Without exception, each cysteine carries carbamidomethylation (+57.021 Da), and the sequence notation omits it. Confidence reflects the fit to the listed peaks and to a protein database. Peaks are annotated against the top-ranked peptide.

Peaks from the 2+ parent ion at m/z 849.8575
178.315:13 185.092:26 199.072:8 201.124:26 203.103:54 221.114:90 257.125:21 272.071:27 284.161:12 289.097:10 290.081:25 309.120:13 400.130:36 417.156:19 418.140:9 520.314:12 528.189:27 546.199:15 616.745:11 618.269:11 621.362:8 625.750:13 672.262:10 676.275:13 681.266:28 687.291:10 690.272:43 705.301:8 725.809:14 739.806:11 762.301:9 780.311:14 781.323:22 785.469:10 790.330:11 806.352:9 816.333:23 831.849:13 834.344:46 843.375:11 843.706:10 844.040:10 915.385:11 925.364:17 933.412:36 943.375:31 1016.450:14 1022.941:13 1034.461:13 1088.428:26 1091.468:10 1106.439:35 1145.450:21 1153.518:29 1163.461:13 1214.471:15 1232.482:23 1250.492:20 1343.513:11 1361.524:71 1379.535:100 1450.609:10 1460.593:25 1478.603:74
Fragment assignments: y2 +TT (221.11), y10 (1153.52), b2 +EC (290.08), b3 +Q (418.14), b4 +Q (546.20), b6 +PH (780.31), b7 +Y (943.38), b8 +Y (1106.44), b9 +G (1163.46), b10 +S (1250.49), b10^2+ (625.75), b11 +E (1379.54), b11^2+ (690.27), b12 +V (1478.60), b12^2+ (739.81), b13^2+ +T (790.33), y2-18 (203.10), b2-18 (272.07), b3-18 (400.13), b4-18 (528.19), b6-18 (762.30), b7-18 (925.36), b8-18 (1088.43), b9-18 (1145.45), b10-18 (1232.48), b10-18^2+ (616.75), b11-18 (1361.52), b11-18^2+ (681.27), b12-18 (1460.59), b13-18^2+ (781.32), a7 (915.39), a12 (1450.61), int(VT) (201.12), int(QQ) (257.13), int(CQ) (289.10), int(CQQ) (417.16), int(PHYYG) (618.27), int(PHYYGS) (705.30)
Candidate peptides:
  ECQQPHYYGSEVTT (very strong, 99%)
Cleavages seen: 11 of 13; Protein match: Urokinase-type plasminogen activator (PLAU, P00749); Position in protein: 344-357; Species: Homo sapiens

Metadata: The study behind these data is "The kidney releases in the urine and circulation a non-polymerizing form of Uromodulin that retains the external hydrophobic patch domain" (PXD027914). The analysed material came from Homo sapiens. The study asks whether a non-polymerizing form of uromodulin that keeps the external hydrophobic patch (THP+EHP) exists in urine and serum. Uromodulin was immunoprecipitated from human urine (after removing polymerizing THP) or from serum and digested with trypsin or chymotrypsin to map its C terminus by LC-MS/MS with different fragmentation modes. Recorded for this sample: method: Orbitrap Fusion Lumos, trypsin digest, EThcD. Protein digestion was performed with trypsin. Fragmentation type: HCD.